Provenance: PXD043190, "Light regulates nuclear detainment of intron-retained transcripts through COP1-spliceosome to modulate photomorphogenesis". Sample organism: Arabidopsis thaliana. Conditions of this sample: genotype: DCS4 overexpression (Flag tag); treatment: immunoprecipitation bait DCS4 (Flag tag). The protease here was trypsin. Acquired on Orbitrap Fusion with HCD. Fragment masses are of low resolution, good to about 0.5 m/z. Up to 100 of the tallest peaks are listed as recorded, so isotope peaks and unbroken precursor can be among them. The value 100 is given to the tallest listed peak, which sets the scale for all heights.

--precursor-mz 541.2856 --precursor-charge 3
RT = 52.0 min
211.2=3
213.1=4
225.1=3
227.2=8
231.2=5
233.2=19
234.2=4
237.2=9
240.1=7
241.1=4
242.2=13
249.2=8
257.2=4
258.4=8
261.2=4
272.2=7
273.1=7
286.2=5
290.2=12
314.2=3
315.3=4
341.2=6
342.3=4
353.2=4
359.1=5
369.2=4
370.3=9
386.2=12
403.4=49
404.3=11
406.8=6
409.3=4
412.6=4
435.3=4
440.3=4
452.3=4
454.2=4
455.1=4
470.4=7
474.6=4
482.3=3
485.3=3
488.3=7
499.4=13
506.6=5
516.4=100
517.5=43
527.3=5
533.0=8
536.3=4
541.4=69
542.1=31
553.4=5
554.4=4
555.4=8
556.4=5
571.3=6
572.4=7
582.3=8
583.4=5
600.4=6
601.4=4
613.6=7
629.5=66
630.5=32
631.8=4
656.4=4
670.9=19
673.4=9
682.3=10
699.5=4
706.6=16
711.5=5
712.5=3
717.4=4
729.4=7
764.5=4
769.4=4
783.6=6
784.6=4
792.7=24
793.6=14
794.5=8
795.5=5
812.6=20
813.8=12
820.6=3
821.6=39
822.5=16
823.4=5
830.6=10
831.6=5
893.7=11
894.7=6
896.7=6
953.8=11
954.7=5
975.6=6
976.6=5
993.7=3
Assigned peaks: {"242.2": "b2", "290.2": "y2", "370.3": "b3", "403.4": "y3", "404.3": "y3 M+1", "499.4": "b4", "516.4": "y4", "517.5": "y4 M+1", "600.4": "b5", "629.5": "y5", "630.5": "y5 M+1", "729.4": "b6", "792.7": "y6", "793.6": "y6 M+1", "812.6": "b7-H2O", "830.6": "b7", "831.6": "b7 M+1", "893.7": "y7", "894.7": "y7 M+1", "993.7": "b8"}
Matches:
- IQQETETYILLDR	0.99
Elemental formula: C71H116N18O25; Calculated mass: 1620.8359 Da; Share of listed intensity explained: 43%; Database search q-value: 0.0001; Measured neutral mass: 1620.835 Da; Order taken from the database: I1-Q2, D12-R13